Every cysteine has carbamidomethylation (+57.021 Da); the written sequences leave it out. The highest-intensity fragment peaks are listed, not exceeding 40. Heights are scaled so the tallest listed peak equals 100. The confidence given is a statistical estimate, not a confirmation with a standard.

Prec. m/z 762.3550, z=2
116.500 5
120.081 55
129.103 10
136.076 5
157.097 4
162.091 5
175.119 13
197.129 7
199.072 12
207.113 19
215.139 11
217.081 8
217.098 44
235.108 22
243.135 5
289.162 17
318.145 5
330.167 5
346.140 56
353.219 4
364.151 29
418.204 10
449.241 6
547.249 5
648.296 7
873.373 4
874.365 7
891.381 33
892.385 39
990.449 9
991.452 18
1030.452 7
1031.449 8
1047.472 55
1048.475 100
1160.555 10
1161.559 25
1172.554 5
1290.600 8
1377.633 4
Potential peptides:
1. FSEIGVENTEENR (near certain, 99%)
Chemical formula: C63H98N18O26
Theoretical neutral mass: 1522.6900 Da
Cleavages seen: 10 of 12
Neutral mass: 1522.695 Da
Explained peaks: {"y1": 175.119, "y2": 289.162, "y3": 418.204, "y4": 547.249, "y5": 648.296, "y7": 891.381, "y8": 990.449, "y9": 1047.472, "y10": 1160.555, "b2": 235.108, "b3": 364.151, "y7-H2O": 873.373, "y9-NH3": 1030.452, "b2-H2O": 217.098, "b3-H2O": 346.140, "a2": 207.113, "internal GV-CO": 129.103, "internal GV": 157.097, "internal SE-H2O": 199.072, "internal EI-CO": 215.139, "internal SE": 217.081, "internal EI": 243.135, "internal SEI": 330.167, "immonium F": 120.081, "y9-NH3 13C": 1031.449}

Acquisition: Proteins were cut into peptides with trypsin. Acquired on Q Exactive HF.